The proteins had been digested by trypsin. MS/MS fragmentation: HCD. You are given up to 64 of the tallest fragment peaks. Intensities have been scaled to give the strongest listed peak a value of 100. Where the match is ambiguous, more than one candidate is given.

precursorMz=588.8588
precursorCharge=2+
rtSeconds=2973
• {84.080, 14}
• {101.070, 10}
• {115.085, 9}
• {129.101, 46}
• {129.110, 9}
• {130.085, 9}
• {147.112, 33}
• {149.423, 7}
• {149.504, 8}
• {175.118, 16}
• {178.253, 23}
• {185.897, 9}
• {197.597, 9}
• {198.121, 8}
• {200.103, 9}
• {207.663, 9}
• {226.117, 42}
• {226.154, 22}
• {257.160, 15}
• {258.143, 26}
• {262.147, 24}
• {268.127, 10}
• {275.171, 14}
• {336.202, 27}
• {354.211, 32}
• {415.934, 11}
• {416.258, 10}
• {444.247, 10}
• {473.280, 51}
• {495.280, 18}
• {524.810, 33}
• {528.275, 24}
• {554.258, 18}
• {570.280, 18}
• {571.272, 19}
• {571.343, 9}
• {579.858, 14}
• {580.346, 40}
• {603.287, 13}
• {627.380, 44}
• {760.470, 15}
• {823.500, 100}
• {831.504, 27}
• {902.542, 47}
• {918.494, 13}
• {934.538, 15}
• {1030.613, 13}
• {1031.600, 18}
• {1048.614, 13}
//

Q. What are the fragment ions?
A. 147.112 (y1); 275.171 (y2); 627.380 (y6); 823.500 (y8); 1048.614 (y10); 524.810 (y10++); 226.154 (b2); 354.211 (b3); 760.470 (b7); 831.504 (b8); 416.258 (b8++); 902.542 (b9); 1030.613 (b10); 129.101 (y1-H2O); 130.085 (y1-NH3); 257.160 (y2-H2O); 258.143 (y2-NH3); 934.538 (y9-NH3); 336.202 (b3-H2O); 579.858 (prec-H2O++); 580.346 (prec-NH3++); 198.121 (PQ-CO internal); 200.103 (AQ internal); 226.117 (PQ internal); 84.080 (imm. K-NH3); 101.070 (imm. Q)

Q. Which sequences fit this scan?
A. KPQPVPLAAQK
Estimated probability: 0.99

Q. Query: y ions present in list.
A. y1, y2, y6, y8 and y10.

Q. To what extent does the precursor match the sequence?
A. The deviation from the calculated m/z of 588.8586 is +0.3 ppm.